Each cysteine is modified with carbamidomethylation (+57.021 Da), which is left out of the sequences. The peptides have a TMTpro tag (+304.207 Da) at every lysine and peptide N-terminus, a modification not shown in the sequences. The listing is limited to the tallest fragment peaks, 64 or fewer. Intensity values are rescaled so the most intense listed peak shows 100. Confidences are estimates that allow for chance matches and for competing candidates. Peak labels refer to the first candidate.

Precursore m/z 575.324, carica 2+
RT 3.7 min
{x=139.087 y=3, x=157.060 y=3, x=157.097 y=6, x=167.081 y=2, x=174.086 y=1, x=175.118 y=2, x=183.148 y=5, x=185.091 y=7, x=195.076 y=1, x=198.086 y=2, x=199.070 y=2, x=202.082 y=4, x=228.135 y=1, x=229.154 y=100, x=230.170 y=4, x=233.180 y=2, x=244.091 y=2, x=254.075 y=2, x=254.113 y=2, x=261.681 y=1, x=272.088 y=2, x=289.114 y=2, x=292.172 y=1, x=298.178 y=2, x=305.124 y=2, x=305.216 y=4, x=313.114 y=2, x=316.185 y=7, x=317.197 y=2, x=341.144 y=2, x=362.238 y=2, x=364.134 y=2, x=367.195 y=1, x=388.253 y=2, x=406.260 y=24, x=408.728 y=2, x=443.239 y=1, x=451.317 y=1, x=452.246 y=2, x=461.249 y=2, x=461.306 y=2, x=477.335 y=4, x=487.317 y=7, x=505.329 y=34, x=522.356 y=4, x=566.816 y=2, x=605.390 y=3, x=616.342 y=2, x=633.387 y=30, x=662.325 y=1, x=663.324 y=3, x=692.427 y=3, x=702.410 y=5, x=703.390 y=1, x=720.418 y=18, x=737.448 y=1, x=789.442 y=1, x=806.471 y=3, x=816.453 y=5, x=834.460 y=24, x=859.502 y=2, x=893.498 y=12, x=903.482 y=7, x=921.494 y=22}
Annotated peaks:
mz,ion
229.154,y2 +PI
316.185,y3 +S
406.260,b1 +T
505.329,b2 +V
633.387,b3 +Q
720.418,b4 +S
834.460,b5 +N
921.494,b6 +S
298.178,y3-H2O
487.317,b2-H2O
702.410,b4-H2O
703.390,b4-NH3
816.453,b5-H2O
903.482,b6-H2O
477.335,a2
605.390,a3
692.427,a4
806.471,a5
893.498,a6
157.097,int SP-CO
167.081,int SP-H2O
174.086,int SN-CO
185.091,int SP
202.082,int SN
228.135,int VQ
289.114,int SNS
Ranking: {"TVQSNSPI": 0.99}
PTMs: only the fixed ones | Explained intensity: 81% | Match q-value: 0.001 | Protein: Vesicle-associated membrane protein-associated protein B/C (VAPB, O95292) | Organism: Homo sapiens | Termini: one end was not made by the enzyme

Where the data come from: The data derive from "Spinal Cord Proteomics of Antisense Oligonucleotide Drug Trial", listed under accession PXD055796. The sample analysed here came from Homo sapiens. Experimental condition: run type: fraction series; material: spinal cord tissue; extract: high-pH reversed-phase peptide fraction; fraction: 62. Peptides were produced with trypsin as the protease. Instrument and fragmentation method: Orbitrap Astral, HCD.